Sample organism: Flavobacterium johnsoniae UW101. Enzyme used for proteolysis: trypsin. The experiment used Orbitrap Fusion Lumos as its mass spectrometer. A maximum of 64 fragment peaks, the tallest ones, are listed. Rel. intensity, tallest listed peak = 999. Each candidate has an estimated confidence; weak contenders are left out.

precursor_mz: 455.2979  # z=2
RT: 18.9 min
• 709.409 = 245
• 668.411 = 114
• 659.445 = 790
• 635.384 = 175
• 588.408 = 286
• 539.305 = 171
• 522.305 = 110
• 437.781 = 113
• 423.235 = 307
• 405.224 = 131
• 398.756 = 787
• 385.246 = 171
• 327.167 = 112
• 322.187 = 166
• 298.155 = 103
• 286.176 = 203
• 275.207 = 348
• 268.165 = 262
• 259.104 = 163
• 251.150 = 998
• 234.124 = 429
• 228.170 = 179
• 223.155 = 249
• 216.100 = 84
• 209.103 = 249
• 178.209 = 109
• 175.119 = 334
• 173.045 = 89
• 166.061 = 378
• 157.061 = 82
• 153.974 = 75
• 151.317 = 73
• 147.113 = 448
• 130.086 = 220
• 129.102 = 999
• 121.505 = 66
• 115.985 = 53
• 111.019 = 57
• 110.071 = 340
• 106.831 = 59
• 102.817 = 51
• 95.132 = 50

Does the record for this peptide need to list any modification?
None.

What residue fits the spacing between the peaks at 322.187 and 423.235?
For a gap of 101.048, the match is threonine (T), with residue mass 101.048.

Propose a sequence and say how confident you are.
LHATLVKK [99%]

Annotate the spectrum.
110.071 [immonium H]; 129.102 [y_1-H2O]; 130.086 [y_1-NH3]; 147.113 [y_1]; 209.103 [int(HA)]; 223.155 [a_2]; 228.170 [int(VK)]; 251.150 [b_2]; 268.165 [int(ATL-H2O)]; 275.207 [y_2]; 286.176 [int(ATL)]; 322.187 [b_3]; 385.246 [int(ATLV)]; 398.756 [y_7²⁺]; 405.224 [b_4-H2O]; 423.235 [b_4]; 588.408 [y_5]; 635.384 [b_6]; 659.445 [y_6]

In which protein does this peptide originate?
Fumarate hydratase class II (fumC, A5FAJ1), residues 168 to 175.

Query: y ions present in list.
y1, y2, y5, y6 and y7.